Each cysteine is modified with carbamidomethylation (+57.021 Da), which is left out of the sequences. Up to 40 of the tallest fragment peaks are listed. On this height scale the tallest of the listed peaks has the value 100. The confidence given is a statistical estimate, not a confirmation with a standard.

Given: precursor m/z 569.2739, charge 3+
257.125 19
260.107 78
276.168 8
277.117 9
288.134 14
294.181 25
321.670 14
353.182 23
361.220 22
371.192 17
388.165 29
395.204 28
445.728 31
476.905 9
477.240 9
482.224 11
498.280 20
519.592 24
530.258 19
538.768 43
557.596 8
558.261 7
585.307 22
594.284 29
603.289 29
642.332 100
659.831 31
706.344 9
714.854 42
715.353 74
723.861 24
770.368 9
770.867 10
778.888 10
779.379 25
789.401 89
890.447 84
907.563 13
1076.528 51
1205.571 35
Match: MQQLEWTFGSHSVR
Est. probability: 99%
PTMs: none; Chemical formula: C75H112N22O22S; Mass error: -2.5 ppm; Explained intensity: 87%; Cleavages seen: 10 of 13; Species: Myxococcus xanthus; Neutral mass: 1704.800 Da; Specificity: one end was not made by the enzyme; Stretches of unproven order: M1-Q2, S12-R14
Peaks accounted for:
* 642.332 = y6+
* 789.401 = y7+
* 890.447 = y8+
* 260.107 = b2+
* 715.353 = y12-NH3++
* 1076.528 = y9+
* 538.768 = y9++
* 714.854 = y12-H2O++
* 1205.571 = y10+
* 659.831 = y11++
* 445.728 = y8++
* 603.289 = y10++
* 388.165 = b3+
* 594.284 = y10-H2O++
* 395.204 = y7++
* 779.379 = y13-NH3++
* 723.861 = y12++
* 353.182 = int QLE-H2O
* 585.307 = y5+
* 361.220 = y3+
* 498.280 = y4+
* 257.125 = int QQ
* 530.258 = y9-NH3++
* 371.192 = int QLE
* 321.670 = y6++
* 288.134 = int WT
* 778.888 = y13-H2O++

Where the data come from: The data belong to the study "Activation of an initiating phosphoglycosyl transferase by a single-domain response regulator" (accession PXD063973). The sample comes from Myxococcus xanthus DK 1622. The sample: strain: DK1622 background; material: cells. Enzyme used for proteolysis: trypsin. For these measurements the instrument was Orbitrap Exploris 480 and fragmentation was done by HCD.